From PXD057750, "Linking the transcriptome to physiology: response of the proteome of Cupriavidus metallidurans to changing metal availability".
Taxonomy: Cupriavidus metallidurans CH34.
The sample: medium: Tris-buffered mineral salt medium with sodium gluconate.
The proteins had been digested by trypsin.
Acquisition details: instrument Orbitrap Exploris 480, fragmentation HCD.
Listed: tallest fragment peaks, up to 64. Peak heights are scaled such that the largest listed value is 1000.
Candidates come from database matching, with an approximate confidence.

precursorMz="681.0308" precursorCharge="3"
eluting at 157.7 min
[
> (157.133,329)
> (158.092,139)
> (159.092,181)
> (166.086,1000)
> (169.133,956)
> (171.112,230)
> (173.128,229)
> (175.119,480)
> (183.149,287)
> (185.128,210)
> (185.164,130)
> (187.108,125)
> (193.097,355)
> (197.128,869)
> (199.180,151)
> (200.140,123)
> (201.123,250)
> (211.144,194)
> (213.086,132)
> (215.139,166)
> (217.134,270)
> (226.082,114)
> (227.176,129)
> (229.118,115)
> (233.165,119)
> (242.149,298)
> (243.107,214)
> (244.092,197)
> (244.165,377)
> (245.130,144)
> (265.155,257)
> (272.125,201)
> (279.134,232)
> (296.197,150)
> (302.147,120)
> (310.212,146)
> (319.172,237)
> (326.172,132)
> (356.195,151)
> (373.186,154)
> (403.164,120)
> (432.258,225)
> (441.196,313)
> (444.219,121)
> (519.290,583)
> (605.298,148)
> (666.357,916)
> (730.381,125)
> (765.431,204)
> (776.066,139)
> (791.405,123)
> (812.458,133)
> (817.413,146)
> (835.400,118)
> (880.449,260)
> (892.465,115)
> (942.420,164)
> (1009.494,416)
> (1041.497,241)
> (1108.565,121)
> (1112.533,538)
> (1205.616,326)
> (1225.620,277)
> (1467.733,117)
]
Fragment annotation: 166.09 y1; 193.10 a2; 265.16 y2; 880.45 b16-NH3++; 942.42 b8; 1041.50 b9; 1112.53 b10; 1225.62 b11; 1467.73 b13
Best hit: GYDQLIHDVALQNLPVVF 90%
Chemical formula: C95H145N23O27
Calculated monoisotopic mass: 2040.0680 Da
Mass error: +1.2 ppm
Intensity explained: 20%
Cleavages seen: 7 of 17
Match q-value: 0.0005
Protein match: 1-deoxy-D-xylulose-5-phosphate synthase (dxs, Q1LK34)
Protein positions: 399-416
Taxon: Cupriavidus metallidurans
Termini: one end was not made by the enzyme